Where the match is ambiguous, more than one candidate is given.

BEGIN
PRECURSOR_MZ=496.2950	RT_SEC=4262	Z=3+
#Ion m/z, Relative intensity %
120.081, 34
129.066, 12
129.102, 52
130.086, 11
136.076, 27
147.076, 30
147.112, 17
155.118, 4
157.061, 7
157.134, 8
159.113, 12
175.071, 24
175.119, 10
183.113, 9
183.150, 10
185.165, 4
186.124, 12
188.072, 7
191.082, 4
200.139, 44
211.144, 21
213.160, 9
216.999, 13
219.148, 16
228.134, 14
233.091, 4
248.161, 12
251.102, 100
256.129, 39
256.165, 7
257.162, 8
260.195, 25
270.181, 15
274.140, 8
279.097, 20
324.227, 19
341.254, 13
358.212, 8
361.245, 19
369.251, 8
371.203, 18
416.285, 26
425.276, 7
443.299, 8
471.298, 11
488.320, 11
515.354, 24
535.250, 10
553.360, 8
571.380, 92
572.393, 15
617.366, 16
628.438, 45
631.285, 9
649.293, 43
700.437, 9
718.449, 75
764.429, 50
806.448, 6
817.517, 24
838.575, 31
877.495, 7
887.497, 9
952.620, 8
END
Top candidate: DYAGKNPLLVGVLK - fairly confident, 90%
Molecular formula: C69H115N17O19
Precursor mass error: +5.1 ppm
Intensity explained: 42%
Bond coverage: 8 of 13
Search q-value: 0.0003
Protein match: Hypoxanthine-guanine phosphoribosyltransferase (hpt, Q8DWM8)
Position in protein: 30-43
Precursor neutral mass: 1485.863 Da
Peak labels:
a2: 251.102
y1-H2O: 129.102
y6: 628.438
b6: 649.293
y8: 838.575
immonium Y: 136.076
y4: 416.285
y2: 260.195
y5: 515.354
b2: 279.097
PLL internal: 324.227
AGKN internal: 371.203
y1: 147.112
LVG internal: 270.181
y3-H2O: 341.254
y1-NH3: 130.086
b5: 535.250
b6-H2O: 631.285
y9: 952.620
LVGV internal: 369.251
AGK internal: 257.162
VGV internal: 256.165
Probable co-eluting peptide: SSVFPLLTK (2+), giving b2 175.071, y2 248.161, b3 274.140, y3 361.245, y5 571.380, y6 718.449, y7 817.517

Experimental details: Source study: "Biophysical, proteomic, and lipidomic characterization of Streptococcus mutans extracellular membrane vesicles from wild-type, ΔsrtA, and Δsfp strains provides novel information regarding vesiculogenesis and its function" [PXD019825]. The sample was obtained from Streptococcus mutans serotype C. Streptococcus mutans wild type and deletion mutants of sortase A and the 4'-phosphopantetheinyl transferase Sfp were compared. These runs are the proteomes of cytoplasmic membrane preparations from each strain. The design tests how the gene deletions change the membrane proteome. Sample details: material: cytoplasmic membrane; medium: Terleckyj defined medium; genotype: sfp deletion. Enzymatic digestion was performed using trypsin. Run on Q Exactive HF.